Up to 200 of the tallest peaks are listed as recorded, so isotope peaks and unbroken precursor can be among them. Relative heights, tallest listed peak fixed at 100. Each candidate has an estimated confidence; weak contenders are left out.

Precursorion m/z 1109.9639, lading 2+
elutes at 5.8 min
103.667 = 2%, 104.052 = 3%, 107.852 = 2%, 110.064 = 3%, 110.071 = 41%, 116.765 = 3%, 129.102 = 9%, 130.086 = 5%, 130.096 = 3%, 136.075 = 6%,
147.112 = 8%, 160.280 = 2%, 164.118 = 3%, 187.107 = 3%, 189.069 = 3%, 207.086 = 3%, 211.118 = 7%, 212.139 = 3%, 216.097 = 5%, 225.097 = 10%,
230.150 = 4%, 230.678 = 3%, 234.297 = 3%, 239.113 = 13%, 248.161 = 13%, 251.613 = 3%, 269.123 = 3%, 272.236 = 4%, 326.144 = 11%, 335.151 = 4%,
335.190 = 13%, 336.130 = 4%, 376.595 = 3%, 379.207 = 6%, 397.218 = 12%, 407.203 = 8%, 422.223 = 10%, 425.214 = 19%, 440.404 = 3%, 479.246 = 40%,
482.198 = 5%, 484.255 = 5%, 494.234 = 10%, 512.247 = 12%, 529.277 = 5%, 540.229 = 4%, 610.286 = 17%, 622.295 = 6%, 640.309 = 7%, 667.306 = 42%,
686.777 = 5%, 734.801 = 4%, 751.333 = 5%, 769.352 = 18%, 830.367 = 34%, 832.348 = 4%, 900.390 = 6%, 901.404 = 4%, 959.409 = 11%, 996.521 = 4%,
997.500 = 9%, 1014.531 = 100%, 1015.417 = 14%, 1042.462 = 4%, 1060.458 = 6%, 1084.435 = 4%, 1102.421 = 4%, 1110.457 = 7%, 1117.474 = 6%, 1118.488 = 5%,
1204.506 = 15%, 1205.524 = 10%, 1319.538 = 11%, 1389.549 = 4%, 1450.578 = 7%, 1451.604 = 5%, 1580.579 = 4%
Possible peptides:
1) VSTHSQEMDSGTEYGMGSSTK - confident
PTMs: none | Error: -1.0 ppm | Backbone bonds with an ion: 18 of 20
Annotation: 104.052 imm. M | 110.071 imm. H | 129.102 y1-H2O | 130.086 y1-NH3 | 136.075 imm. Y | 147.112 y1 | 187.107 b2 | 189.069 int GM | 207.086 int HS-H2O | 211.118 int TH-CO | 216.097 int SQ | 225.097 int HS | 230.150 y2-H2O | 239.113 int TH | 248.161 y2 | 326.144 int STH | 335.190 y3 | 397.218 a4 | 407.203 b4-H2O | 422.223 y4 | 425.214 b4 | 479.246 y5 | 482.198 int HSQE | 494.234 b5-H2O | 512.247 b5 | 610.286 y6 | 622.295 b6-H2O | 640.309 b6 | 667.306 y7 | 686.777 b13-NH3 2+ | 751.333 b7-H2O | 769.352 b7 | 830.367 y8 | 900.390 b8 | 959.409 y9 | 1015.417 b9 | 1042.462 y10-H2O | 1060.458 y10 | 1084.435 b10-H2O | 1117.474 y11 | 1204.506 y12 | 1319.538 y13 | 1389.549 b13 | 1450.578 y14

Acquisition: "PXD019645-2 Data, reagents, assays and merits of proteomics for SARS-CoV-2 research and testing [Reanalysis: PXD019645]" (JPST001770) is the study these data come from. Cleaved with trypsin. Data were collected on Orbitrap Fusion Lumos.